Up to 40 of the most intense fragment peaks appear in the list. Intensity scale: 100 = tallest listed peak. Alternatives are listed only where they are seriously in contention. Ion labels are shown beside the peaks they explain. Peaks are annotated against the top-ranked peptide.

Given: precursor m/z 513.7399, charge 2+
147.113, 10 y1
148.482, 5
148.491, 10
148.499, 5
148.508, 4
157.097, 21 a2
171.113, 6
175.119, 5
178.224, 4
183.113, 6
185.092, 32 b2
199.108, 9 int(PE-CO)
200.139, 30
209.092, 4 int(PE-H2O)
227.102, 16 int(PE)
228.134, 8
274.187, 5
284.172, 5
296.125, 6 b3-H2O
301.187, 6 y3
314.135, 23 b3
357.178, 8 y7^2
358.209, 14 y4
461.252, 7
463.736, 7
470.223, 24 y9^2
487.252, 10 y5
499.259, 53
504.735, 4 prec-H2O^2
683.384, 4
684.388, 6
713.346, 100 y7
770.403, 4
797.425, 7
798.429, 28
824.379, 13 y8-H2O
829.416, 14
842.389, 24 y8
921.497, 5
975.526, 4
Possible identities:
1. SPEPEEGPGK [confident]
PTMs: none; Calculated mass: 1025.4666 Da; Backbone bonds with an ion: 7 of 9; Protein: PHD finger protein 20 (Phf20, Q8BLG0); Taxon: Mus musculus; Neutral mass: 1025.465 Da

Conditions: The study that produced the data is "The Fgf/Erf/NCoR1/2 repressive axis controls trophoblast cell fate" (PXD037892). The analysed material came from Mus musculus. Recorded for this sample: strain: TSGFP trophoblast stem cell line; material: trophoblast stem cells; genotype: Tbl1x-3xFlag overexpression; treatment: PD0325901; dose: 3 µM; extract: anti-FLAG co-immunoprecipitation of nuclear extract, on-bead digest; method: Orbitrap Fusion Lumos. Proteolytic enzyme: trypsin. Fragment ions were generated by HCD.